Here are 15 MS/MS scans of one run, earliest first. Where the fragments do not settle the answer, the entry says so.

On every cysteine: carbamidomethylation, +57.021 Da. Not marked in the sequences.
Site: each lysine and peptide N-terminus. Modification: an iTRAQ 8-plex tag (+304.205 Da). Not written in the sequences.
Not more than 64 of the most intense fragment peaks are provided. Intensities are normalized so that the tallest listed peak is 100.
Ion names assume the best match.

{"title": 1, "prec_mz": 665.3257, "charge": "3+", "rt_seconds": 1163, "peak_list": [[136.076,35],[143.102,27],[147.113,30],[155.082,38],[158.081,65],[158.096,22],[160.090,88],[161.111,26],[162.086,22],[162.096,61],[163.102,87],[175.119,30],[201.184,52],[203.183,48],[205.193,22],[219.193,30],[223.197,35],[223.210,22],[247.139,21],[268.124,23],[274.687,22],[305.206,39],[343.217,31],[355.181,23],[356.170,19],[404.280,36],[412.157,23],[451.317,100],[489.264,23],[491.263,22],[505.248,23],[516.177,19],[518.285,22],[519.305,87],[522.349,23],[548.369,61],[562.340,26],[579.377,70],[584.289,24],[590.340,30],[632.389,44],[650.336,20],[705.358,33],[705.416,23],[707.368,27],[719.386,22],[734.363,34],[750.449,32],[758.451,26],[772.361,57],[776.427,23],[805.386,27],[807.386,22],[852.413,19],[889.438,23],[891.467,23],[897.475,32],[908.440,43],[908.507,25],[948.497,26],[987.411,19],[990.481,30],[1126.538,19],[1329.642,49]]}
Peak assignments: no ion series assigned
Candidate: no confident match

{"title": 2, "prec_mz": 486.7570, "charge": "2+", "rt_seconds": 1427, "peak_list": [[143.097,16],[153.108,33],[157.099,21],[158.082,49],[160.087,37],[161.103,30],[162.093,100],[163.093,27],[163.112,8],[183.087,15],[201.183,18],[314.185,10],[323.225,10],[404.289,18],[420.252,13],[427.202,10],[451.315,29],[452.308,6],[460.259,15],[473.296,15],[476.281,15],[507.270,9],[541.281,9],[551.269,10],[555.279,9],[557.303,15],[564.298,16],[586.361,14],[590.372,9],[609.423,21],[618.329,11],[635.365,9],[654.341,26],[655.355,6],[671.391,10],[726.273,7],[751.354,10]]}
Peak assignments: no ion series assigned
Candidate: not identified

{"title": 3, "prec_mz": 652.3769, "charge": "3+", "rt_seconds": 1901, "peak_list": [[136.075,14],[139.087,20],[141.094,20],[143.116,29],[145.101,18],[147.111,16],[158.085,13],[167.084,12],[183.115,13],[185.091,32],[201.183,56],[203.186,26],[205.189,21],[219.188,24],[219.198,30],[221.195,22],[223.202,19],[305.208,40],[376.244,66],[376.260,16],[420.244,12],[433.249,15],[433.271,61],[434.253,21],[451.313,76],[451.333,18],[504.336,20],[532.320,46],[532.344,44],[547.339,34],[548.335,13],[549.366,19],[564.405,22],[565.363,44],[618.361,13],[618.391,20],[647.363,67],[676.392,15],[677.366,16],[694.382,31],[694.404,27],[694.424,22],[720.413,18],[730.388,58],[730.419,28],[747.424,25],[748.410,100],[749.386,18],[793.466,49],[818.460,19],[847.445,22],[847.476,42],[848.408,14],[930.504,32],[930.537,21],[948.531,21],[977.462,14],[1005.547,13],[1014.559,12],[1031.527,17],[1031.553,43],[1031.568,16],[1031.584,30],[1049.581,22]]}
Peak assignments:
y1: 451.313
y4: 793.466
y2: 565.363
y3: 694.404
y3-NH3: 677.366
y3-H2O: 676.392
y2-NH3: 548.335
Candidate: NETLLRMVENK
Confidence in the match: 55%
Close rivals: something unlisted (prob. 45%)

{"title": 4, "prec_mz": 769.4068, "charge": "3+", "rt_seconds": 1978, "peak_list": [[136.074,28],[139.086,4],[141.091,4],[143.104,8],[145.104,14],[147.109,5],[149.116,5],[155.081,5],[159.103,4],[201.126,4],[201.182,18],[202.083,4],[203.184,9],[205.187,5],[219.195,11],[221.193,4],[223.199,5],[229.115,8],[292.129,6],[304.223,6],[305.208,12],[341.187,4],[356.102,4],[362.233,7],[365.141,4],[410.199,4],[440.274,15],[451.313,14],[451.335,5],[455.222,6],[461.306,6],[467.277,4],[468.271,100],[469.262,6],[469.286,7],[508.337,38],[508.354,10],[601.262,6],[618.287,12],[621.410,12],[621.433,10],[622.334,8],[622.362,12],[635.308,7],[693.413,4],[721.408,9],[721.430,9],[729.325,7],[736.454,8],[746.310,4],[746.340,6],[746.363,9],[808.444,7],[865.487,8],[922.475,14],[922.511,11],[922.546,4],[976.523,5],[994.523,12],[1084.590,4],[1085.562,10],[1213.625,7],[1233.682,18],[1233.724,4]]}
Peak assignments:
b1: 468.271
y2: 508.337
Y immonium: 136.074
a1: 440.274
y1: 451.313
int PGVSNY: 618.287
b3: 622.362
y6: 994.523
b6: 922.511
y3: 621.433
b7: 1085.562
b4: 721.408
int VE: 229.115
y4: 736.454
y5: 865.487
b5: 808.444
b8: 1213.625
int PGVSN: 455.222
int YQ: 292.129
int PG: 155.081
y6-H2O: 976.523
int SN: 202.083
int SNY: 365.141
Candidate: YPGVSNYQVEEDIGK
Confidence in the match: 99%
Close rivals: nothing close

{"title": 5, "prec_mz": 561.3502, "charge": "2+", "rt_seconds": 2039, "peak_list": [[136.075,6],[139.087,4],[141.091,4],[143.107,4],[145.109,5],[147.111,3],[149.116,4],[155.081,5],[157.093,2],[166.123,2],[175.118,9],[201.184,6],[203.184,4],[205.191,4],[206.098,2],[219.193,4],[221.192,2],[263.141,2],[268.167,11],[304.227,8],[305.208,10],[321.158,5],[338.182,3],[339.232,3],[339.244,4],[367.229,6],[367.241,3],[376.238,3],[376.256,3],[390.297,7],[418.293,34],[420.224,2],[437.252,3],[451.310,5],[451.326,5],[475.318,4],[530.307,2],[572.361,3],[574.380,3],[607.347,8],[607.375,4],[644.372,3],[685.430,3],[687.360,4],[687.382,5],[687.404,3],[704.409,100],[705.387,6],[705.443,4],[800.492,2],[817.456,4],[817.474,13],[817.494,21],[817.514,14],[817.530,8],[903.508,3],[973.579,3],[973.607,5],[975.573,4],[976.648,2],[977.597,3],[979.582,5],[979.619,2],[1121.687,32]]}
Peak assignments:
y6: 704.409
b1: 418.293
precursor: 1121.687
int PAV: 268.167
y1: 175.118
y5: 607.347
a1: 390.297
Y immonium: 136.075
y2-NH3: 321.158
y6-NH3: 687.382
y2: 338.182
y3: 437.252
y3-NH3: 420.224
Candidate: IPAVVYR
Confidence in the match: 55%
Close rivals: something unlisted (prob. 45%)

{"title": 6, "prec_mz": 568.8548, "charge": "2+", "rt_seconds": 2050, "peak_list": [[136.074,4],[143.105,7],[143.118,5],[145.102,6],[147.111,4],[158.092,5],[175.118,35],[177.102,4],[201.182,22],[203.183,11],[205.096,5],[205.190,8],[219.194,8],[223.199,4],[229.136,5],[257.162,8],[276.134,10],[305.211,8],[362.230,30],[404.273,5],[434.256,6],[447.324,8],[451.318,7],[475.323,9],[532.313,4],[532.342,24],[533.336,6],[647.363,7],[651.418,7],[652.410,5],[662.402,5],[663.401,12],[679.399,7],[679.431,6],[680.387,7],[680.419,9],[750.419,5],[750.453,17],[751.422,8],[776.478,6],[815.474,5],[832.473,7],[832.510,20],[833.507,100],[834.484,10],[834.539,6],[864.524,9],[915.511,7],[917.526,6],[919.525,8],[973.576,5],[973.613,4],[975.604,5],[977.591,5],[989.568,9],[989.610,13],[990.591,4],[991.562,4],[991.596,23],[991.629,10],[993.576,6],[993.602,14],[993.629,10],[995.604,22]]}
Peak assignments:
y1: 175.118
b1: 362.230
b3: 532.342
b5: 750.453
int GFA: 276.134
b2: 475.323
y2-NH3: 257.162
a2: 447.324
b4: 679.399
a4: 651.418
y1-NH3: 158.092
y6: 662.402
Candidate: GIGFAIVR
Confidence in the match: 99%
Close rivals: nothing close

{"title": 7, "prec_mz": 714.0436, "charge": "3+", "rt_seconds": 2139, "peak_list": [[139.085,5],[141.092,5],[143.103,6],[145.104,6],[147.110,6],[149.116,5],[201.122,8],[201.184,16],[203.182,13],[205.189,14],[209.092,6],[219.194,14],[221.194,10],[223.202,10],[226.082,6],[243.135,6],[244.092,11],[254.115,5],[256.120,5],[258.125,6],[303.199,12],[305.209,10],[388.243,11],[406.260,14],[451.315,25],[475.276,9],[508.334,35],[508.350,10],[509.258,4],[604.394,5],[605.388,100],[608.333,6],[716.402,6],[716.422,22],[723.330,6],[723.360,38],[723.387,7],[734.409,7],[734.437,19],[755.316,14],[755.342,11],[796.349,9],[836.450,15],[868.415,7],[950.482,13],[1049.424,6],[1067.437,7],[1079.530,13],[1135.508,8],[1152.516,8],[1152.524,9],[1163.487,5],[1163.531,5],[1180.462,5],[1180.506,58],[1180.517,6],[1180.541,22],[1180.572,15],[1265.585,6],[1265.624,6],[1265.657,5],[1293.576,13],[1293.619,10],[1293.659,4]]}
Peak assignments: no ion series assigned
Candidate: no reliable match

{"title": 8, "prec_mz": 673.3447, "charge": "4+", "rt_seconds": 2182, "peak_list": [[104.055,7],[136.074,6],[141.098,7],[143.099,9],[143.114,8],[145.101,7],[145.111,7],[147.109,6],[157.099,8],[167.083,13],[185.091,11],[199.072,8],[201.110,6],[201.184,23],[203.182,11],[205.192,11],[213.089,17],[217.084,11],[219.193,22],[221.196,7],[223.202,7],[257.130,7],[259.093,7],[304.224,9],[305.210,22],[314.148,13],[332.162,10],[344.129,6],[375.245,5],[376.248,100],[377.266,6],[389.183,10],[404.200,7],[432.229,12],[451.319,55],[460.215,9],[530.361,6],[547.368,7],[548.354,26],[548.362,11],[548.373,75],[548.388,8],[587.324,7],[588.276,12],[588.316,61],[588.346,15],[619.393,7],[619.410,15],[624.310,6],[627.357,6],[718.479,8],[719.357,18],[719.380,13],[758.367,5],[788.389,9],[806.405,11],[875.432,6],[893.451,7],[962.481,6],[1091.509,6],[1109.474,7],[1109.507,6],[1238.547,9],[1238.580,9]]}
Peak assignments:
b1: 376.248
y2: 548.373
y1: 451.319
y3: 619.410
b4: 719.380
int PSFGAQ: 588.276
b5: 806.405
int FPS: 332.162
int PSFG: 389.183
b5-H2O: 788.389
b9: 1238.547
y4: 718.479
M immonium: 104.055
b6: 893.451
int PDM: 344.129
b6-H2O: 875.432
y2-H2O: 530.361
b8-H2O: 1091.509
b8: 1109.507
Candidate: APDMSSSEEFPSFGAQVAPK
Confidence in the match: 99%
Close rivals: nothing close

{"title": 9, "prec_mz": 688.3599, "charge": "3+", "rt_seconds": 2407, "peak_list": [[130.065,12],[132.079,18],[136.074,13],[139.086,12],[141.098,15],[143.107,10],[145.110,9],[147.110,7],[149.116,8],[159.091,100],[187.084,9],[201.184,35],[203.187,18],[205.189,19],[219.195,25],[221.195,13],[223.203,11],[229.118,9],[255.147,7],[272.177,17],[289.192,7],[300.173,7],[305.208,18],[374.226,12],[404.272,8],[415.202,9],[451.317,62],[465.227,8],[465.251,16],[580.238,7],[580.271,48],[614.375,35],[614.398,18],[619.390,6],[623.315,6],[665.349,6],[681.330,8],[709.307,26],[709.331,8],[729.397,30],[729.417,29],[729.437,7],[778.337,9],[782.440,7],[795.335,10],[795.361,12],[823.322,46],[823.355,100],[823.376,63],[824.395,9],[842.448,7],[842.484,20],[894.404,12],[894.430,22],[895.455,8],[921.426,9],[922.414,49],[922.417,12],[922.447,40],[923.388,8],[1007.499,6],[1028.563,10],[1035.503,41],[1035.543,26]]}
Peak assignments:
b4: 823.355
W immonium: 159.091
y1: 451.317
b2: 580.271
b6: 1035.503
y2: 614.375
y3: 729.417
b3: 709.307
a5: 894.430
y4: 842.484
b1: 465.251
Y immonium: 136.074
a4: 795.361
b5: 922.417
y5: 1028.563
int LD: 229.118
a3: 681.330
Candidate: CDENVLWLDYK
Confidence in the match: 99%
Close rivals: nothing close

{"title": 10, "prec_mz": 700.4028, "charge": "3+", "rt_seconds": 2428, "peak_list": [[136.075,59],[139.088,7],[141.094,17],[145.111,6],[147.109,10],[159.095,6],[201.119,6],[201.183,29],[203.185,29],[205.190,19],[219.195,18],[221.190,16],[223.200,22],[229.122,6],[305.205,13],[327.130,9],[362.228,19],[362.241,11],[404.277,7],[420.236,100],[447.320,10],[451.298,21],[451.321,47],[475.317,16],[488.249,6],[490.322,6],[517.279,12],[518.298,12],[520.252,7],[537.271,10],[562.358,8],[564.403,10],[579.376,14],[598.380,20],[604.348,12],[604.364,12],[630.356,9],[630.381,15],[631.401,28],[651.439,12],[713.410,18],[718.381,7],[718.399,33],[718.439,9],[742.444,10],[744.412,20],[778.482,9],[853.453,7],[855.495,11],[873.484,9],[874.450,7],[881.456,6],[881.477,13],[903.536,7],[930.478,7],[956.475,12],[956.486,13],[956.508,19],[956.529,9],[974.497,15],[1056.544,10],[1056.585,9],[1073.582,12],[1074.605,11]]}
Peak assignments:
b1: 420.236
Y immonium: 136.075
y1: 451.321
b4: 744.412
b6-H2O: 956.508
b3: 630.381
b6: 974.497
y2: 579.376
b7: 1073.582
y8-H2O++: 604.364
y3: 742.444
b7-NH3: 1056.544
y2-NH3: 562.358
Candidate: DPLNETVVALYQK picked at isotope +1
Confidence in the match: 90%
Close rivals: nothing close

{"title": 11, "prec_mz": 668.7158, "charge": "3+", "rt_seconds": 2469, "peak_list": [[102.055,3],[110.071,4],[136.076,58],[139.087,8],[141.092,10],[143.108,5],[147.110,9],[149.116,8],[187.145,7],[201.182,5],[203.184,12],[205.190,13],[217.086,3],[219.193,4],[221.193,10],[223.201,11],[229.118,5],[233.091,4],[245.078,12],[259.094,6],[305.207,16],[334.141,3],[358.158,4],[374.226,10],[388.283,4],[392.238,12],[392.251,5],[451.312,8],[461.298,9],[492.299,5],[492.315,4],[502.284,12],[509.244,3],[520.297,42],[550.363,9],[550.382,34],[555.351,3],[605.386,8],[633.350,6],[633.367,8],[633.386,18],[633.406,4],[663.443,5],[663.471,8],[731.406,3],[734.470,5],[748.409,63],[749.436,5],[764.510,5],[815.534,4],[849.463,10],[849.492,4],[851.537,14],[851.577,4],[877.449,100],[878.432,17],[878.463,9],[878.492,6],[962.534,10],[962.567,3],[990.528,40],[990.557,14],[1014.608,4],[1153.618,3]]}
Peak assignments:
b5: 877.449
b4: 748.409
Y immonium: 136.076
b2: 520.297
b6: 990.528
y2: 550.382
b3: 633.386
y5: 851.537
b2-H2O: 502.284
a6: 962.534
y3: 663.471
a3: 605.386
int STIK: 734.470
int ID: 229.118
b1: 392.251
y4: 764.510
y6: 1014.608
int IDE: 358.158
a2: 492.315
y7-H2O++: 555.351
E immonium: 102.055
b7: 1153.618
Candidate: SQIDELYSTIKV
Confidence in the match: 99%
Close rivals: nothing close

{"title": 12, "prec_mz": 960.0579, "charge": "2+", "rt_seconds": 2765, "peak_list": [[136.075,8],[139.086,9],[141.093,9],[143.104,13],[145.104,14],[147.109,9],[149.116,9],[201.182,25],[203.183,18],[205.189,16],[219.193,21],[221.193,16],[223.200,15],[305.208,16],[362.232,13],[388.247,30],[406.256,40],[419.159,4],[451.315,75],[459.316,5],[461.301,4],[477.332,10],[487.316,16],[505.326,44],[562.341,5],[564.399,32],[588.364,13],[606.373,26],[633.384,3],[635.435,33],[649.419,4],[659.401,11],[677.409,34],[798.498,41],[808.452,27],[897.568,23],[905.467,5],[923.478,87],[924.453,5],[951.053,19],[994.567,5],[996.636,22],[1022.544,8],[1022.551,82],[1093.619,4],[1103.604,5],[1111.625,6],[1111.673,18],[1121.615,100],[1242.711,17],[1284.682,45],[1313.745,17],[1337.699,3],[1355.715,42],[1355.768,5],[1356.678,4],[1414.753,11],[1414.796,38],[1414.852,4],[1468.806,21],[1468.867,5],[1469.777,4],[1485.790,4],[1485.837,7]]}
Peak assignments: no ion series assigned
Candidate: not identified

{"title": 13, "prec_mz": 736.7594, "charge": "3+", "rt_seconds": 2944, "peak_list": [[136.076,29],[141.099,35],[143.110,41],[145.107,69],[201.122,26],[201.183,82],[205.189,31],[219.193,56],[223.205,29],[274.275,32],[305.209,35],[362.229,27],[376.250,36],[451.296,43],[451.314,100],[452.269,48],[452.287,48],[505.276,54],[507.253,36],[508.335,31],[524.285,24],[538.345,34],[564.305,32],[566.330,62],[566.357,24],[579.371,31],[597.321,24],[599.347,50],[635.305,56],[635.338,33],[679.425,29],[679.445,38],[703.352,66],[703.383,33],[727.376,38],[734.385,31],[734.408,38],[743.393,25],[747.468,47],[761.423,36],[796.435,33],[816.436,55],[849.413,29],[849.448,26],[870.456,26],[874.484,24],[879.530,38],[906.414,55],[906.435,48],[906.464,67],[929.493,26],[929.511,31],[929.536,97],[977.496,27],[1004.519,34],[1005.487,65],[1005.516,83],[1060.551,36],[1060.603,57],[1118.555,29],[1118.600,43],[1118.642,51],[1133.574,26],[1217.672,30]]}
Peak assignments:
y1: 451.314
y2: 566.330
y5: 879.530
b4: 734.408
intact tag: 305.209
b7: 1004.519
b3: 635.338
y3: 679.425
Candidate: SDQVNGVLVLSLLDK
Confidence in the match: 90%
Close rivals: nothing close

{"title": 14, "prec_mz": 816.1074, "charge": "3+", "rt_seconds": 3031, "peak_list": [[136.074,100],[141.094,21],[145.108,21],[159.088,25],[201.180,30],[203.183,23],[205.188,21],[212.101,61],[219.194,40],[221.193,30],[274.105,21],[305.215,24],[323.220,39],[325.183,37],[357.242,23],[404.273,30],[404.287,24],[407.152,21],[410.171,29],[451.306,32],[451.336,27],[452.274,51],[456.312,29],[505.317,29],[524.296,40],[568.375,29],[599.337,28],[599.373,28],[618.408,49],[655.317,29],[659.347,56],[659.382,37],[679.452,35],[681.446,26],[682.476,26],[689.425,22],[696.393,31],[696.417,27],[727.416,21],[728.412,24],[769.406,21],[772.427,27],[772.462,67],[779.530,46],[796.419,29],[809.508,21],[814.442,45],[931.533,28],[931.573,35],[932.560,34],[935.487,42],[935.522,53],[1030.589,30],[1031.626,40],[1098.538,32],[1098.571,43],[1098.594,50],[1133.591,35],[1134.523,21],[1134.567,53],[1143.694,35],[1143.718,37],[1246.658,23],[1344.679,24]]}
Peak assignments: no ion series assigned
Candidate: unassigned

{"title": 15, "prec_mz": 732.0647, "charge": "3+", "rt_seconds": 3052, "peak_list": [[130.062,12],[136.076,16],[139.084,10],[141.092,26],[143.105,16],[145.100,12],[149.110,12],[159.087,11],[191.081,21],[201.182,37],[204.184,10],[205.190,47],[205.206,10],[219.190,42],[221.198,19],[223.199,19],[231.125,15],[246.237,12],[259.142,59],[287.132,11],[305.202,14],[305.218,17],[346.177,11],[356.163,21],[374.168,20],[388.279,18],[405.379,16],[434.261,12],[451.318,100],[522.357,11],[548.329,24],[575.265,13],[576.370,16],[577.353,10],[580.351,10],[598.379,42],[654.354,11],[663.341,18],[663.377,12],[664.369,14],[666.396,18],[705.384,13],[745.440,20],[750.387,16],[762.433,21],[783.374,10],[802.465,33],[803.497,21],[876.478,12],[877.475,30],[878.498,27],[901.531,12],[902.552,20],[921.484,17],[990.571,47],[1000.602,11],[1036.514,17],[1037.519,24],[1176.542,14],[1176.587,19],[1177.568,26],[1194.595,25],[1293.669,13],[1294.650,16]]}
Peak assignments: no ion series assigned
Candidate: no confident match

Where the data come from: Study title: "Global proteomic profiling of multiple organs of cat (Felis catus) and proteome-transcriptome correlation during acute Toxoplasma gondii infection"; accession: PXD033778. organism=Felis catus. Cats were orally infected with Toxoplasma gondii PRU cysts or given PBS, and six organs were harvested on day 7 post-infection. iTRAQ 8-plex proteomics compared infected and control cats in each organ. Recorded for this sample: time: 7 days post-infection. Enzymatic digestion was performed using trypsin. The mass spectrometer used for acquisition was TripleTOF 5600.